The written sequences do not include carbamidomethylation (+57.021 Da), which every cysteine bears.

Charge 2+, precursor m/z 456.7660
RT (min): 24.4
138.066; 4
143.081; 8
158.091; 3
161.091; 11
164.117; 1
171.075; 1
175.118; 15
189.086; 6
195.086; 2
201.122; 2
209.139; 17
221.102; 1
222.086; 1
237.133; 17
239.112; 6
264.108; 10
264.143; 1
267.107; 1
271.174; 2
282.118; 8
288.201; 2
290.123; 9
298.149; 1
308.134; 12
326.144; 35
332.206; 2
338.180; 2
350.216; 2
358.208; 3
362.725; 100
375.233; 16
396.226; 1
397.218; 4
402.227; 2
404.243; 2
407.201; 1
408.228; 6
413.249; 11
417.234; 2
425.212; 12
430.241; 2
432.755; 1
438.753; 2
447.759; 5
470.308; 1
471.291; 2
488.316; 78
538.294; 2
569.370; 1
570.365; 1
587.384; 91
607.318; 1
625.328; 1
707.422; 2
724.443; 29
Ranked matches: {"STHVLSLR": "confident, 99%"}
Molecular formula: C39H69N13O12
Monoisotopic mass: 911.5189 Da
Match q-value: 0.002
Organism: Caenorhabditis elegans
Neutral mass: 911.517 Da
Peptide ends: one end was not made by the enzyme
Peak assignments:
y1-NH3	158.091
a2	161.091
b2-H2O	171.075
y1	175.118
b2	189.086
int(LS)	201.122
int(HV-CO)	209.139
int(TH-H2O)	221.102
int(HV)	237.133
int(TH)	239.112
y2-NH3	271.174
y2	288.201
a3	298.149
b3-H2O	308.134
b3	326.144
int(THV)	338.180
int(HVL)	350.216
y3-NH3	358.208
y6^2	362.725
y3	375.233
a4	397.218
y7-H2O^2	404.243
b4-H2O	407.201
y7^2	413.249
b4	425.212
precursor-H2O^2	447.759
y4-H2O	470.308
y4-NH3	471.291
y4	488.316
b5	538.294
y5-H2O	569.370
y5	587.384
b6-H2O	607.318
b6	625.328
y6-NH3	707.422
y6	724.443

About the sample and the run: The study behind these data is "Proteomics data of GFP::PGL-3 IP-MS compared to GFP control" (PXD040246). Derived from Caenorhabditis elegans. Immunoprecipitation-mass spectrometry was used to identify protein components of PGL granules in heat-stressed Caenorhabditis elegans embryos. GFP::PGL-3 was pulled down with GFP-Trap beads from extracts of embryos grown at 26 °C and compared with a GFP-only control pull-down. Recorded for this sample: material: embryos; treatment: heat stress (26 °C); extract: GFP-Trap immunoprecipitation. Protein digestion was performed with trypsin. Spectra were acquired by HCD fragmentation; the instrument was Orbitrap Exploris 480.